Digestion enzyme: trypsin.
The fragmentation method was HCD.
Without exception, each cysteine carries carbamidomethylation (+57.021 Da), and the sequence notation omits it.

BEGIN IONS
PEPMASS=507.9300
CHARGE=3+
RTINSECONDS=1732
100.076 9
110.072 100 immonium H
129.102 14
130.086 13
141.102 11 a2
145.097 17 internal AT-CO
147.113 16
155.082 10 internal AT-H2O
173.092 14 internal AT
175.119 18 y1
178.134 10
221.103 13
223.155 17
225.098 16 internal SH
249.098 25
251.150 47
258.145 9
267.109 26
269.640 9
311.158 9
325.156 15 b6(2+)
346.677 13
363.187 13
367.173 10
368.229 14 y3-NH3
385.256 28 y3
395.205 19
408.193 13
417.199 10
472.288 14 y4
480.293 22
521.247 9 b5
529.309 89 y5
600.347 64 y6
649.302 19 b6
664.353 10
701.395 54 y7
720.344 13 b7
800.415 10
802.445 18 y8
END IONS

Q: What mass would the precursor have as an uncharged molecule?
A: The calculation (m/z − 1.00728) × 3 returns 1520.768 Da.

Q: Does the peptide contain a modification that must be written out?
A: No reportable modification.

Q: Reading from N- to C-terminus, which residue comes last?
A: Arginine, R.

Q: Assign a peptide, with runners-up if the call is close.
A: APSHQQATTAGSPLR
Confidence: 99%

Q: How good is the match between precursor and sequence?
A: Referenced to the computed m/z of 507.9305, the error is -0.9 ppm.

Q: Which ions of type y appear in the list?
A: y1, y3, y4, y5, y6, y7 and y8.

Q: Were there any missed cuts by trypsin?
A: No.

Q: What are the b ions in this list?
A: b5, b6 and b7.